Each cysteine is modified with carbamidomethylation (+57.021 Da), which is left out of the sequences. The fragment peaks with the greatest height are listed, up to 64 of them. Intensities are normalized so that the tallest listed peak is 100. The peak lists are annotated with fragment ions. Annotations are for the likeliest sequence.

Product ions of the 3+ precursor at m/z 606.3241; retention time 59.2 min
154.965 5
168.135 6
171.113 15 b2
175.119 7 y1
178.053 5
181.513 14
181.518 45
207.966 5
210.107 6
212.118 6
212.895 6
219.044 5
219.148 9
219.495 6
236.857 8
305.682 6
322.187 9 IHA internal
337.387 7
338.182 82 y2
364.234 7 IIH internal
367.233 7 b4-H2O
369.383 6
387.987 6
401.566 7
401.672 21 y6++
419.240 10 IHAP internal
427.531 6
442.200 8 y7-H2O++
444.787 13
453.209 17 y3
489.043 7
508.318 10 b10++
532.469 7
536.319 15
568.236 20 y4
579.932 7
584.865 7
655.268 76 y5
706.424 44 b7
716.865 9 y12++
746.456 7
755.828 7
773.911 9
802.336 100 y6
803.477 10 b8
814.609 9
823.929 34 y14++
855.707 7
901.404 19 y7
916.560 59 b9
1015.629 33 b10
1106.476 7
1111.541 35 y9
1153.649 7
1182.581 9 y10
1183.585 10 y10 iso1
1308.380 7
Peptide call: GITIIHAPIVFSDDYR (prob. 99%)
Modifications: none | Molecular formula: C84H129N21O24 | Precursor error: -0.8 ppm | Share of listed intensity explained: 70% | Cleavages seen: 12 of 15 | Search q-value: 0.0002 | Taxon: Chlamydomonas reinhardtii | Order not shown by the fragments: G1-I2, T3-I4, I5-H6

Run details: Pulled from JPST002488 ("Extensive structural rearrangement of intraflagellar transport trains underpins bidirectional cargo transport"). Taxon: Chlamydomonas reinhardtii. Experimental condition: strain: CC-4422 (dhc1b-3, mt+); genotype: dhc1b-3 temperature-sensitive dynein-2 heavy chain mutant; material: cilia; treatment: 34 °C for 10 hours, in situ DSSO cross-linking; medium: Tris-acetate-phosphate (TAP); extract: DSSO cross-linked peptides, size exclusion chromatography fraction; fraction: SEC C4. The proteins underwent trypsin digestion. Data acquired on Orbitrap Eclipse.